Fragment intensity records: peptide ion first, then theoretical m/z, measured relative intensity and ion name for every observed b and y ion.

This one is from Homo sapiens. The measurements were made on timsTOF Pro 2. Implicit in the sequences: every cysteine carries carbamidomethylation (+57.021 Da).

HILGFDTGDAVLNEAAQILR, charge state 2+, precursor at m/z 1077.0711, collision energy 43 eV
251.150 (100) "b2"
529.346 (81) "y4"
600.383 (43) "y5"
683.351 (91) "b6"
784.399 (48) "b7"
1027.589 (55) "y9"
1197.695 (37) "y11"

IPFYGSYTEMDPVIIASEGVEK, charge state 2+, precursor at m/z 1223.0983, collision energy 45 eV
432.245 (100) "y4"
578.297 (88) "b5"
665.329 (42) "b6"
832.441 (89) "y8"
945.525 (11) "y9"
1058.483 (47) "b9"
1141.646 (88) "y11"
1516.756 (57) "y14"

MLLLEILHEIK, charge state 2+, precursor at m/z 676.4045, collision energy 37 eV
245.132 (58) "b2"
260.197 (33) "y2"
358.216 (72) "b3"
389.239 (39) "y3"
471.300 (37) "b4"
526.298 (61) "y4"
600.343 (43) "b5"
639.382 (100) "y5"
713.427 (23) "b6"
752.466 (40) "y6"
826.511 (32) "b7"
881.509 (34) "y7"
963.570 (35) "b8"
994.593 (63) "y8"
1092.612 (42) "b9"
1107.677 (61) "y9"
1205.696 (38) "b10"
1220.761 (6) "y10"

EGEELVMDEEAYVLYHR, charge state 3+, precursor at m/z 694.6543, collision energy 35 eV
312.178 (55) "y2"
316.114 (69) "b3"
344.200 (64) "y5++"
445.157 (67) "b4"
475.241 (34) "y3"
525.772 (47) "y8++"
558.241 (33) "b5"
588.325 (71) "y4"
590.293 (73) "y9++"
647.807 (64) "y10++"
657.309 (14) "b6"
687.394 (100) "y5"
713.327 (42) "y11++"
762.861 (73) "y12++"
819.403 (74) "y13++"
850.457 (42) "y6"
883.925 (27) "y14++"
921.494 (29) "y7"
1050.537 (41) "y8"
1161.462 (43) "b10"
1179.579 (28) "y9"
1232.499 (21) "b11"
1294.606 (13) "y10"
1425.647 (9) "y11"